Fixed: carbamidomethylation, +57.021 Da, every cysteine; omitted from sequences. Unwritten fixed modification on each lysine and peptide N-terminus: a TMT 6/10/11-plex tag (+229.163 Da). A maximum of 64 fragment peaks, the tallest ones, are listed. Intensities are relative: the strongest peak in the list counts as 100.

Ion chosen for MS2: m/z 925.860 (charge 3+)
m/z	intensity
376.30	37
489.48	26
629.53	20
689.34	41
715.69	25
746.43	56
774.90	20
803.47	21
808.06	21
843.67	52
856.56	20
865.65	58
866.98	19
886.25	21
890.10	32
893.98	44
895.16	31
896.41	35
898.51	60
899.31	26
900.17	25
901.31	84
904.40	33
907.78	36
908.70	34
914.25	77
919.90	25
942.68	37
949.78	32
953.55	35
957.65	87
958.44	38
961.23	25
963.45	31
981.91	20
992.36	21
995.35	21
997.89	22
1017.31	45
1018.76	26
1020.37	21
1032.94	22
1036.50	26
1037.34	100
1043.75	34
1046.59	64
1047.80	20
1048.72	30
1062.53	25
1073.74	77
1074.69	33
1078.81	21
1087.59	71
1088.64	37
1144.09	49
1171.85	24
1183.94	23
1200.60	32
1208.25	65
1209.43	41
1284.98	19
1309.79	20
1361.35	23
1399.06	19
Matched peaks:
376.30,y1 +K
489.48,y2 +I
715.69,y4 +LL
843.67,y5 +Q
942.68,y6 +V
1043.75,y7 +T
1171.85,y8 +Q
1284.98,y9 +L
1399.06,y10 +N
865.65,y13^2 +HGH
1017.31,y16^2 +STD
1208.25,y20^2
1046.59,b8
689.34,b11^2 +HGH
746.43,b12^2 +N
866.98,b14^2 +LQ
1087.59,b18^2
1144.09,b19^2 +L
1200.60,b20^2 +I
856.56,y13-18^2
1078.81,b18-18^2
919.90,precursor-18^3
ID: MPLATSTDHGHNLQTVQLLIK (0.99)
Modifications: only the fixed ones | Molecular formula: C117[13C]8H209N31[15N]2O35S | Monoisotopic mass: 2774.5519 Da | Matched intensity: 36% | Backbone bonds with an ion: 13 of 20 | Protein match: Spectrin beta chain, non-erythrocytic 1 (SPTBN1, Q01082) | Residues: 1505-1525 | Species: Homo sapiens | Measured neutral mass: 2774.558 Da | Order taken from the database: P2-T5, S6-D8, H9-H11

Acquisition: The sample comes from Homo sapiens. Proteins were digested with trypsin. Acquisition: CID on Orbitrap Fusion. Fragment m/z values are accurate only to about 0.5.